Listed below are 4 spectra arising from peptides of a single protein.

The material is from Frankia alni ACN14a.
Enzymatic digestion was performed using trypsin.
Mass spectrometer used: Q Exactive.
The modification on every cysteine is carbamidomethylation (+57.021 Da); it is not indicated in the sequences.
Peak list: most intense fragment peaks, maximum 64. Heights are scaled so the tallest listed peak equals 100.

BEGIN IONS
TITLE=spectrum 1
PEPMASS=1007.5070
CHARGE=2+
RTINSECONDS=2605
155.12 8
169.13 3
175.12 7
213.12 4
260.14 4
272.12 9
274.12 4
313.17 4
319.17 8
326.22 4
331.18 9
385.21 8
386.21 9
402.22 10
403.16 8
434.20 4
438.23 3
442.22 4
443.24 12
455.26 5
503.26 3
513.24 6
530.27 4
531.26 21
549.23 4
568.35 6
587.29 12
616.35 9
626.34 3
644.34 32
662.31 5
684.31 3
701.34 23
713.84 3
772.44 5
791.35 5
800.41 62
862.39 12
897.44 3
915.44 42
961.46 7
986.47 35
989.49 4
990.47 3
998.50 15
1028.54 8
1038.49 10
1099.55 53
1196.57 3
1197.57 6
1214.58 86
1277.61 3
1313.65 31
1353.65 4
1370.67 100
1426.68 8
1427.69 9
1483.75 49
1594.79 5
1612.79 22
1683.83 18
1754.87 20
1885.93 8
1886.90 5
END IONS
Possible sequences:
1. KMAAELGVDLADVNGSGPGGR	99%
Interpreted peaks: y1+ at 175.12, y4+ at 386.21, y5+ at 443.24, y6+ at 530.27, y7+ at 587.29, y8+ at 701.34, y9+ at 800.41, y10+ at 915.44, y11+ at 986.47, y12+ at 1099.55, y13+ at 1214.58, y15+ at 1370.67, y16+ at 1483.75, y17+ at 1612.79, y18+ at 1683.83, y19+ at 1754.87, y20+ at 1885.93, b2+ at 260.14, b3+ at 331.18, b4+ at 402.22, b5+ at 531.26, b6+ at 644.34, b10+ at 1028.54, y8-NH3+ at 684.31, y13-H2O+ at 1196.57, y15-NH3+ at 1353.65, y17-H2O+ at 1594.79, b3-H2O+ at 313.17, b6-H2O+ at 626.34, b9-H2O+ at 897.44, b12-NH3+ at 1197.57, a5+ at 503.26, a6+ at 616.35, p-H2O++ at 998.50, int AAE at 272.12, int MAA at 274.12, int AAEL at 385.21, int MAAE at 403.16

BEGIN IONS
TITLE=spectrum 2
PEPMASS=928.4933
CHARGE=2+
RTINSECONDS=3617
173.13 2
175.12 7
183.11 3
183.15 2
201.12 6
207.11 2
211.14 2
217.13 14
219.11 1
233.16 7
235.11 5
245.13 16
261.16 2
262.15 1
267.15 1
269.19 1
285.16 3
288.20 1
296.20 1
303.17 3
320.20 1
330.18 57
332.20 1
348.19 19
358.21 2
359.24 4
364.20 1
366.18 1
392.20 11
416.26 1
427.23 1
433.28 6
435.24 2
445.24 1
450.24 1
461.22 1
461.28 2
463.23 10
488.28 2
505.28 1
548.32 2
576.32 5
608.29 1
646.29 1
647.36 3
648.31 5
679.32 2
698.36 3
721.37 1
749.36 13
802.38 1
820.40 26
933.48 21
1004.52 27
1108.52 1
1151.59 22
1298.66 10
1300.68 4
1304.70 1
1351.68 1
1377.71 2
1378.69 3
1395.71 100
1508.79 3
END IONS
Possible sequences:
1. LSFLPFFALATCEALR	99%
Interpreted peaks: y1+ at 175.12, y2+ at 288.20, y3+ at 359.24, y4+ at 488.28, y5+ at 648.31, y6+ at 749.36, y7+ at 820.40, y8+ at 933.48, y9+ at 1004.52, y10+ at 1151.59, y11+ at 1298.66, y12+ at 1395.71, y12++ at 698.36, y13+ at 1508.79, b2+ at 201.12, b3+ at 348.19, y7-H2O+ at 802.38, y12-H2O+ at 1377.71, y12-NH3+ at 1378.69, b2-H2O+ at 183.11, b3-H2O+ at 330.18, a2+ at 173.13, a3+ at 320.20, int LP-CO at 183.15, int SF-CO at 207.11, int LP at 211.14, int PF-CO at 217.13, int FA at 219.11, int FL-CO at 233.16, int SF at 235.11, int PF at 245.13, int FL at 261.16, int FAL at 332.20, int FLP at 358.21, int FFA at 366.18, int PFF at 392.20, int SFLP at 445.24, int PFFA at 463.23, int FLPF at 505.28, int PFFAL at 576.32, int PFFALA at 647.36

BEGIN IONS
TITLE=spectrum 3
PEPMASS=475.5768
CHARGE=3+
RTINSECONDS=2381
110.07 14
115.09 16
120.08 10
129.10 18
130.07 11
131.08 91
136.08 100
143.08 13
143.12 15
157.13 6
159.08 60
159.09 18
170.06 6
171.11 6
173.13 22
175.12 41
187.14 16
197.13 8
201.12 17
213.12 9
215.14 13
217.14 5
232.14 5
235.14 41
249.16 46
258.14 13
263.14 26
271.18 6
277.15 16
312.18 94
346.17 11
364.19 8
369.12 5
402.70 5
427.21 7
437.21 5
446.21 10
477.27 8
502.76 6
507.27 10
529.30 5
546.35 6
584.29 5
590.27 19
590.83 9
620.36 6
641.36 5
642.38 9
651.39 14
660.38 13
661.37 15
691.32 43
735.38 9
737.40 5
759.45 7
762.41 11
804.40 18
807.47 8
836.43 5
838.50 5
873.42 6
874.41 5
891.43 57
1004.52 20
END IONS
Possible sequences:
1. SAVYLSLTYDHR	99%
Interpreted peaks: y1+ at 175.12, y2+ at 312.18, y3+ at 427.21, y4+ at 590.27, y5+ at 691.32, y6+ at 804.40, y6++ at 402.70, y7+ at 891.43, y7++ at 446.21, y8+ at 1004.52, y8++ at 502.76, y9++ at 584.29, b2+ at 159.08, b3+ at 258.14, y7-H2O+ at 873.42, y7-NH3+ at 874.41, y7-H2O++ at 437.21, a2+ at 131.08, int AV-CO at 143.12, int AV at 171.11, int LS-CO at 173.13, int LT-CO at 187.14, int LT-H2O at 197.13, int LS at 201.12, int LT at 215.14, int VY-CO at 235.14, int YL-CO at 249.16, int VY at 263.14, int YL at 277.15, int YLS at 364.19, int YLSL at 477.27, imm H at 110.07, imm Y at 136.08

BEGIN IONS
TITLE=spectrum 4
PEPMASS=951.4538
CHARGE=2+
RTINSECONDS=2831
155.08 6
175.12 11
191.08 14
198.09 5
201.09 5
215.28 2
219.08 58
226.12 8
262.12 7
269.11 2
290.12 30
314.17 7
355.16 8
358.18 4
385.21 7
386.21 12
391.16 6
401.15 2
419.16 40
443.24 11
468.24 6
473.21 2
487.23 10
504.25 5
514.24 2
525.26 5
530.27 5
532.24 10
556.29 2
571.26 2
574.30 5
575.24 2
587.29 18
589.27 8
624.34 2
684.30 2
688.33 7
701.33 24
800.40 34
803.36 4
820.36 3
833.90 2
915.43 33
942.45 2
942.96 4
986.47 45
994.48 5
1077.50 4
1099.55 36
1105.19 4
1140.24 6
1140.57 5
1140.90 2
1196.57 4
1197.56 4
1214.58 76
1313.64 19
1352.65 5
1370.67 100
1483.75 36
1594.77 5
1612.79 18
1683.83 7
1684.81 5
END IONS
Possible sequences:
1. M[Oxidation]AAELGVDLADVNGSGPGGR	99%
Interpreted peaks: y1+ at 175.12, y4+ at 386.21, y5+ at 443.24, y6+ at 530.27, y7+ at 587.29, y8+ at 701.33, y9+ at 800.40, y10+ at 915.43, y11+ at 986.47, y12+ at 1099.55, y13+ at 1214.58, y14+ at 1313.64, y15+ at 1370.67, y16+ at 1483.75, y17+ at 1612.79, y18+ at 1683.83, b2+ at 219.08, b3+ at 290.12, b4+ at 419.16, b5+ at 532.24, b6+ at 589.27, b7+ at 688.33, b8+ at 803.36, y8-NH3+ at 684.30, y13-H2O+ at 1196.57, y13-NH3+ at 1197.56, y15-H2O+ at 1352.65, y18-NH3++ at 833.90, b2-CH4SO+ at 155.08, b3-CH4SO+ at 226.12, b4-CH4SO+ at 355.16, b4-H2O+ at 401.15, b5-CH4SO+ at 468.24, b6-CH4SO+ at 525.26, b6-H2O+ at 571.26, b7-CH4SO+ at 624.34, a2+ at 191.08, a3+ at 262.12, a4+ at 391.16, a5+ at 504.25, p-H2O++ at 942.45, int AE at 201.09, int AEL at 314.17, int AAEL at 385.21, p-H2O++ M+1 at 942.96

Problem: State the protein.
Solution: Dihydrolipoamide acetyltransferase component of pyruvate dehydrogenase complex (sucB, Q0RFF3).

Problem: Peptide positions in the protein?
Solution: KMAAELGVDLADVNGSGPGGR (180-200), MAAELGVDLADVNGSGPGGR (181-200), LSFLPFFALATCEALR (320-335), SAVYLSLTYDHR (461-472).

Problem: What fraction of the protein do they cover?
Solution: 49 out of 501 residues (10%).